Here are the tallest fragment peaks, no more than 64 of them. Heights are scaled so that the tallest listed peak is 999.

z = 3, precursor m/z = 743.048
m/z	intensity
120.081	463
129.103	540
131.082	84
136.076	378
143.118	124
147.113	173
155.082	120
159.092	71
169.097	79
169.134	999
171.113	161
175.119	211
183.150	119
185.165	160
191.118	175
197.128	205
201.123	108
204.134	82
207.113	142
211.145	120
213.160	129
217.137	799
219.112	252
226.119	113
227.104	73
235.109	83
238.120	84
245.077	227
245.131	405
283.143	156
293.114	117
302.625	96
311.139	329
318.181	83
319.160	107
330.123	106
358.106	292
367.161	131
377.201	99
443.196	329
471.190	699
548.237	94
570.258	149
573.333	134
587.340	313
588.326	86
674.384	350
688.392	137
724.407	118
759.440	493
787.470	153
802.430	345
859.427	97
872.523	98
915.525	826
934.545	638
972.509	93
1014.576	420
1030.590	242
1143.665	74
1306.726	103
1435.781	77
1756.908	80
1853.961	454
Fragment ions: 136.076 -> Imm-Y, 175.119 -> y1, 217.137 -> a2, 245.131 -> b2, 548.237 -> internal PGTYE, 573.333 -> y5, 674.384 -> y6, 787.470 -> y7, 1030.590 -> y9, 1143.665 -> y10, 1306.726 -> y11, 1435.781 -> y12, 1756.908 -> y15, 1853.961 -> y16
Candidate sequences:
* LMEPGTYEYLDKITGELVR (0.99)
Modified residues: none; Calculated monoisotopic mass: 2226.1242 Da; Share of listed intensity explained: 24%; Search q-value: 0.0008; Neutral mass: 2226.122 Da

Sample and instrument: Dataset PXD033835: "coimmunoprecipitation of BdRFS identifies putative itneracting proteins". Sample from Brachypodium distachyon. The protease used was trypsin. Spectra from Q Exactive HF. Fragment peaks have been charge-reduced to 1+ wherever their charge could be determined.